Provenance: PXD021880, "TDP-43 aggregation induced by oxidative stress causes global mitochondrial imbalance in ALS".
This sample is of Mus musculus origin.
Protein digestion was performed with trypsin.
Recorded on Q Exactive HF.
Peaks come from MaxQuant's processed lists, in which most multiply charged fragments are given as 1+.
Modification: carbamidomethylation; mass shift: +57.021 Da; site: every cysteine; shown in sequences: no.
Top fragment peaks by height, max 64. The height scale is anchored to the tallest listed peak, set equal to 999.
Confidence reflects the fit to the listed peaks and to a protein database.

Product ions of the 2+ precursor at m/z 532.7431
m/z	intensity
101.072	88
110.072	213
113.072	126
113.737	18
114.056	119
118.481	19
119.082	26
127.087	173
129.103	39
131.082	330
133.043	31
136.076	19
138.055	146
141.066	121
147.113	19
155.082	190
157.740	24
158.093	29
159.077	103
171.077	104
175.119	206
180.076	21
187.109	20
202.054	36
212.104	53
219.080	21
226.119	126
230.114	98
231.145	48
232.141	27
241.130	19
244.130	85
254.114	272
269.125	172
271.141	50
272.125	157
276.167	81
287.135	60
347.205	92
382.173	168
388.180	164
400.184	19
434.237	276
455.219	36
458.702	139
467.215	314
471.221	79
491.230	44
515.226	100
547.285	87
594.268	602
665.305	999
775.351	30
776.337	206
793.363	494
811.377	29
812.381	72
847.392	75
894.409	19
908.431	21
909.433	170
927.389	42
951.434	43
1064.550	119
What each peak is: 175.119 (y1) | 276.167 (y2) | 347.205 (y3) | 434.237 (y4) | 594.268 (y5) | 665.305 (y6) | 793.363 (y7) | 894.409 (y8) | 951.434 (y9) | 114.056 (b1) | 171.077 (b2) | 272.125 (b3) | 400.184 (b4) | 471.221 (b5) | 158.093 (y1-NH3) | 775.351 (y7-H2O) | 776.337 (y7-NH3) | 388.180 (y7-H2O++) | 467.215 (y9-H2O++) | 254.114 (b3-H2O) | 382.173 (b4-H2O) | 244.130 (a3) | 131.082 (int(GT-CO)) | 141.066 (int(GT-H2O)) | 159.077 (int(GT)) | 212.104 (int(TQ-H2O)) | 230.114 (int(TQ)) | 269.125 (int(GTQ-H2O)) | 287.135 (int(GTQ)) | 101.072 (imm(Q)) | 133.043 (imm(C(cam)))
Interpretation: (ac)-AGTQACSATR [0.99]
Formula: C40H69N15O17S
Calculated mass: 1063.4717 Da
Explained intensity: 71%
Backbone bonds with an ion: 9 of 9
From protein: DNA-directed RNA polymerase I subunit RPA34 (Polr1g, Q76KJ5)
Residues: 2-11
Species: Mus musculus
Observed mass: 1063.472 Da